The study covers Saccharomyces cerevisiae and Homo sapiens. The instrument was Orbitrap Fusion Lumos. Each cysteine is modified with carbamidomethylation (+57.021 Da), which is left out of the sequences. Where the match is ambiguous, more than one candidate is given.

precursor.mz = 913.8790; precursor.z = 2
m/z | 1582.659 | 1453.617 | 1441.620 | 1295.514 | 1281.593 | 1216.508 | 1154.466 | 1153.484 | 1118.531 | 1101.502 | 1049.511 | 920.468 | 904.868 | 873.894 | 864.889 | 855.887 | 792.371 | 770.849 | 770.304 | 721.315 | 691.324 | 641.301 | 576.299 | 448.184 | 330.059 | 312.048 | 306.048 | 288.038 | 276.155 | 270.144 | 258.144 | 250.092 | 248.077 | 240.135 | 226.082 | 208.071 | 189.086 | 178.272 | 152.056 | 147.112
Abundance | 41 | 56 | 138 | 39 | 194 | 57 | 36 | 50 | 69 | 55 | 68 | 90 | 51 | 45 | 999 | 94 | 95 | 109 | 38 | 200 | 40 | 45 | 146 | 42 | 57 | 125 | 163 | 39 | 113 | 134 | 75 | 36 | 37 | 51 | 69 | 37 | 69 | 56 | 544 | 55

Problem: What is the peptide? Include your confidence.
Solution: STVCYS[Phospho]EKTDSNVEK
Conf.: 99%

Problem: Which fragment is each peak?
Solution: y1 at 147.112; y2 at 276.155; y5 at 576.299; y6 at 691.324; y7 at 792.371; y8 at 920.468; y9 at 1049.511; y10 at 1216.508; y12²⁺ at 770.304; b2 at 189.086; b4 at 448.184; y2-H2O at 258.144; y10-H3PO4 at 1118.531; y11-H3PO4 at 1281.593; y11-H3PO4²⁺ at 641.301; y12-H3PO4 at 1441.620; y12-H3PO4²⁺ at 721.315; y13-H3PO4²⁺ at 770.849; b3-H2O at 270.144; b10-H3PO4 at 1153.484; b13-H3PO4 at 1453.617; b14-H3PO4 at 1582.659; precursor-H3PO4²⁺ at 864.889; precursor-H2O²⁺ at 904.868

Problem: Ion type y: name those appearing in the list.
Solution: y1, y2, y5, y6, y7, y8, y9, y10 and y12.

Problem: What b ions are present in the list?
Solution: b2 and b4.

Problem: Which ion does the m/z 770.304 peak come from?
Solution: m/z 770.304 = y12²⁺; the last 12 residues (CYSEKTDSNVEK), charge 2+.